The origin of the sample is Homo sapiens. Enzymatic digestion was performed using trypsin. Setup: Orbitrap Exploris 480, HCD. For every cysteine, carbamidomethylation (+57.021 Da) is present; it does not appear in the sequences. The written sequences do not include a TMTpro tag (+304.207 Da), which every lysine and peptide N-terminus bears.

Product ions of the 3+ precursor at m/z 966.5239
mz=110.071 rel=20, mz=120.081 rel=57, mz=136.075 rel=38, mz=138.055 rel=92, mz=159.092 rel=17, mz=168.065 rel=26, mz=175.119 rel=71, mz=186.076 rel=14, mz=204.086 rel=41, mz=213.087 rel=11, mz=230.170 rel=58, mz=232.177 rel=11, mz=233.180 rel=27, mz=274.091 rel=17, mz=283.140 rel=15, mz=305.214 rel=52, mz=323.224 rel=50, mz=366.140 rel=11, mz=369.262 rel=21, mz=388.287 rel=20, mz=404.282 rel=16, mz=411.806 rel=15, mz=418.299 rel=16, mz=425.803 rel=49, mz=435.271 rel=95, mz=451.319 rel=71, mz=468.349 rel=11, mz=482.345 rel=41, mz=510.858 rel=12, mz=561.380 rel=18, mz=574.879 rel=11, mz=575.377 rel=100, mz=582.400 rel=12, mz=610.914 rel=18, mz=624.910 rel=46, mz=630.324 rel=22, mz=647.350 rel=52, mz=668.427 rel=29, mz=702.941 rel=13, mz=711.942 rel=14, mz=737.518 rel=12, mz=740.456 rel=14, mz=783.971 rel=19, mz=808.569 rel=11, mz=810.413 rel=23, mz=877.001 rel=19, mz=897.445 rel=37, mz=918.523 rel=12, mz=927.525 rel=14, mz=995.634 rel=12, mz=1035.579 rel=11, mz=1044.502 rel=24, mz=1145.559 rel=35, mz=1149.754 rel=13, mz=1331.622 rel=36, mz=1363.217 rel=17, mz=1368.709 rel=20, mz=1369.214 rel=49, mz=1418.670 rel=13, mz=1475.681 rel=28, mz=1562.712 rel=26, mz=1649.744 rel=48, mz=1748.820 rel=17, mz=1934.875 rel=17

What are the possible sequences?
1. KLIGEVSSGSGETFSYPDFLR | very strong, 99%

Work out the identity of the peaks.
imm. F 120.081, imm. Y 136.075, y(1) 175.119, int PD 213.087, tag ion 305.214, b(1)^2+ 369.262, b(2)^2+ 425.803, y(3) 435.271, b(3)^2+ 482.345, b(4)^2+ 510.858, b(5)^2+ 575.377, b(6)^2+ 624.910, y(5)-NH3 630.324, y(5) 647.350, b(7)^2+ 668.427, b(8)-H2O^2+ 702.941, b(8)^2+ 711.942, b(1) 737.518, b(9)^2+ 740.456, b(10)^2+ 783.971, y(6) 810.413, b(12)^2+ 877.001, y(7) 897.445, b(13)-H2O^2+ 918.523, b(13)^2+ 927.525, b(15)-H2O^2+ 1035.579, y(9) 1145.559, b(5) 1149.754, y(11) 1331.622, y(13) 1475.681, y(14) 1562.712, y(15) 1649.744, y(16) 1748.820, y(18) 1934.875

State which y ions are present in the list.
y1, y3, y5, y6, y7, y9, y11, y13, y14, y15, y16 and y18.

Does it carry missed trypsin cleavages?
missed=1; after K1.

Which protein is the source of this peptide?
Allograft inflammatory factor 1 (AIF1, P55008), residues 88 to 108.